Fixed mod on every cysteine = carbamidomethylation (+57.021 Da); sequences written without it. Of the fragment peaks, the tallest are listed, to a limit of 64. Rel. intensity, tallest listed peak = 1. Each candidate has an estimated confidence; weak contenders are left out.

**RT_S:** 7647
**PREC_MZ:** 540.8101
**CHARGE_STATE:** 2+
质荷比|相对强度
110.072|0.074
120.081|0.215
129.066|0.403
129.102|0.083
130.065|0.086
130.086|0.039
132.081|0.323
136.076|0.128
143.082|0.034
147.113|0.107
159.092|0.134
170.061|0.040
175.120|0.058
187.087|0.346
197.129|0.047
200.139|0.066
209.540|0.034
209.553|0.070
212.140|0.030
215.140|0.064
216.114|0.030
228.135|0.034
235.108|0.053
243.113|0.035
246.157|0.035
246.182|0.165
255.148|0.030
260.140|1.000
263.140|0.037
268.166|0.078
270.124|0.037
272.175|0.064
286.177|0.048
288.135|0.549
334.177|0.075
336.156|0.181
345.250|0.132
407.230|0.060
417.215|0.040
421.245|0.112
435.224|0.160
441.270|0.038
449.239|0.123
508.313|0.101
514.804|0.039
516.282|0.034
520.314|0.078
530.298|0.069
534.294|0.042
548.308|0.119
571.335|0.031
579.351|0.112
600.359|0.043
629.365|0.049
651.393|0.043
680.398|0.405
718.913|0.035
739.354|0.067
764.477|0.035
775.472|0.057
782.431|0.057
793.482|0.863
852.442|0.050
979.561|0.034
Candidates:
* TWLTAYVVK [0.99]
Calculated mass: 1079.6015 Da | Explained intensity: 61% | Protein match: Complement C3 (C3, P01024) | Organism: Homo sapiens | Neutral mass: 1079.606 Da
Matched peaks:
129.102  y1-H2O
130.086  y1-NH3
136.076  Y immonium
147.113  y1
159.092  W immonium
197.129  internal-LT-H2O
215.140  internal-LT
235.108  internal-AY
246.182  y2
260.140  a2
263.140  internal-YV
268.166  internal-LTA-H2O
270.124  b2-H2O
286.177  internal-LTA
288.135  b2
334.177  internal-AYV
336.156  internal-TAY
345.250  y3
435.224  internal-TAYV
449.239  internal-LTAY
508.313  y4
579.351  y5
680.398  y6
775.472  y7-H2O
793.482  y7
979.561  y8

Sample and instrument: Organism: Homo sapiens. Fragmentation = HCD.